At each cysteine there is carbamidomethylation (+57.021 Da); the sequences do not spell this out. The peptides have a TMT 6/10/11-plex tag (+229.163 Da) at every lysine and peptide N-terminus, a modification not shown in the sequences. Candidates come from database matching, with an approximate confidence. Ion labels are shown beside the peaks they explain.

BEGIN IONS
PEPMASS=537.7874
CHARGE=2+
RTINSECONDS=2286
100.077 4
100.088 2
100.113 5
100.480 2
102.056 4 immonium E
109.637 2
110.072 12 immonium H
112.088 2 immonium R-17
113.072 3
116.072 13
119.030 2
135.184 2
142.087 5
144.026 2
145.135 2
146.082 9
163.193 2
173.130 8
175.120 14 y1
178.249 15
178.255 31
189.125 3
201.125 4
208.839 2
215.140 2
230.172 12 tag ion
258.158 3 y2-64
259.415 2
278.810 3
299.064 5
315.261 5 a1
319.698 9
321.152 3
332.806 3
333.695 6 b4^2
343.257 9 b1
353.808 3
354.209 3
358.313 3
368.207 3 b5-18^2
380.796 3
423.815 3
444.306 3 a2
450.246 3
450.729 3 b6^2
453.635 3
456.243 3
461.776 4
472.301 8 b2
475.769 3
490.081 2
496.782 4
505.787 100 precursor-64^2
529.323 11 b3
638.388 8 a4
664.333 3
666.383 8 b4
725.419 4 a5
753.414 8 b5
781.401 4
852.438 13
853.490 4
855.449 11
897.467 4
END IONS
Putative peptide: LEGHSM[+15.9949]R, very high, 98%
Modifications: oxidation on M6
Theoretical neutral mass: 1073.5491 Da
Precursor mass error: +10.4 ppm
Share of listed intensity explained: 50%
Cleavages seen: 6 of 6
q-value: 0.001
Protein match: Uncharacterized protein (Dhaf_3103, B8G065)
Protein positions: 72-78
Species: Desulfitobacterium hafniense
Residues the ladder does not order: none

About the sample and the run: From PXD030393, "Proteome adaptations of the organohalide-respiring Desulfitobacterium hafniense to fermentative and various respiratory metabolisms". Organism: Desulfitobacterium hafniense DCB-2. Experimental condition: strain: DCB-2; material: cells; extract: OFF-Gel peptide fraction; fraction: 09. Digestion: trypsin. The measurements used Orbitrap Fusion Lumos as the mass spectrometer and HCD for fragmentation.